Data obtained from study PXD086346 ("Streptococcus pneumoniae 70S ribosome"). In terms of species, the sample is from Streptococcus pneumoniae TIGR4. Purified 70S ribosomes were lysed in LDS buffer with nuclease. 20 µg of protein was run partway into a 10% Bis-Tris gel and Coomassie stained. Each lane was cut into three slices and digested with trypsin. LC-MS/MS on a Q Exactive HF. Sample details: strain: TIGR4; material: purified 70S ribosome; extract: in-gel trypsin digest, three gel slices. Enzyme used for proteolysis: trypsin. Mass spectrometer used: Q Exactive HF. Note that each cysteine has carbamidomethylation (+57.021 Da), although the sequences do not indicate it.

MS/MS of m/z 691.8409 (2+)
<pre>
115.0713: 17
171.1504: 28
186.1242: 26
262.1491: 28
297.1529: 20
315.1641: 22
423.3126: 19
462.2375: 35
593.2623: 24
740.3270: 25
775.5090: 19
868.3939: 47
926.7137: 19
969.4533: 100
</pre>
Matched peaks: y2 +SR at 262.1491; y4 +AE at 462.2375; y5 +M at 593.2623; y6 +F at 740.3270; y7 +Q at 868.3939; y8 +T at 969.4533; b3 +LSN at 315.1641; b3-H2O at 297.1529
Peptide call: LSNVTQFMAESR [0.99]
Modified residues: none; Theoretical neutral mass: 1381.6660 Da; Mass error: +0.9 ppm; Backbone bonds with an ion: 7 of 11; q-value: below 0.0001; Taxon: Streptococcus pneumoniae; Precursor neutral mass: 1381.667 Da; Stretches of unproven order: L1-N3, A9-E10, S11-R12